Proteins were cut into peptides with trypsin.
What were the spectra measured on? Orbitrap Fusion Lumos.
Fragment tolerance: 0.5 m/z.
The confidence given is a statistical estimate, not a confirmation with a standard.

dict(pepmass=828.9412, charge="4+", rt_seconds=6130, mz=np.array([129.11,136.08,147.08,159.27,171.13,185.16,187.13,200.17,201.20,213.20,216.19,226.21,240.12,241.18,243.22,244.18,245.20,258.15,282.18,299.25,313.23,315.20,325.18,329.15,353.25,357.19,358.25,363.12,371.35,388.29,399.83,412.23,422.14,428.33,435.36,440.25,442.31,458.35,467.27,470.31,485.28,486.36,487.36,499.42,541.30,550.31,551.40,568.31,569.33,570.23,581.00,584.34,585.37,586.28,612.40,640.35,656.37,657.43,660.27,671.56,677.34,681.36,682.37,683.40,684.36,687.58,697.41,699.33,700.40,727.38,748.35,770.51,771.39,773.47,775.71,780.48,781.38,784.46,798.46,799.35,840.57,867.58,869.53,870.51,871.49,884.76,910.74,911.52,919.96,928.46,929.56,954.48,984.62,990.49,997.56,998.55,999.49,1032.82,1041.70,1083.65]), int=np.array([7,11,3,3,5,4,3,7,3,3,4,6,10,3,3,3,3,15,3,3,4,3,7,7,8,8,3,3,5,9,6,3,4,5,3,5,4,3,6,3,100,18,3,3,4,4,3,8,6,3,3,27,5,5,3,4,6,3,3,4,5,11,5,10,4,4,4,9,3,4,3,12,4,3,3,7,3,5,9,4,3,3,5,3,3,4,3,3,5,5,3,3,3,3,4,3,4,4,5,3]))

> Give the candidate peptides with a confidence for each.
EQISQLVAQYANEALSPKPFVAGTSVVPPSGK
Chance of being right: 0.99
Competing matches: -

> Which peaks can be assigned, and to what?
485.28 y5+, 584.34 y6+, 486.36 y5+ isotope, 258.15 b2+, 770.51 y8+, 136.08 Y immonium, 681.36 b6-H2O+, 683.40 y7+, 240.12 b2-H2O+, 699.33 b6+, 798.46 b7+, 388.29 y4+, 353.25 b3-H2O+, 568.31 b5-H2O+, 780.48 b7-H2O+, 467.27 y5-H2O+, 784.46 y16++, 586.28 b5+, 928.46 y10+, 440.25 b4-H2O+, 585.37 y6+ isotope, 869.53 b8+, 999.49 y11+, 771.39 y8+ isotope, 997.56 b9+, 799.35 b7+ isotope, 684.36 y7+ isotope, 871.49 y9+, 870.51 b8+ isotope, 929.56 y10+ isotope, 147.08 y1+, 700.40 b6+ isotope

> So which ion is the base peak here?
The signal at m/z 485.28 is annotated y5+: the last 5 residues (PPSGK), charge 1+.

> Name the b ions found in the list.
b2, b5, b6, b7, b8 and b9.

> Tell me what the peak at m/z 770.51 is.
The signal at m/z 770.51 corresponds to y8+, namely the last 8 residues (SVVPPSGK), charge 1+.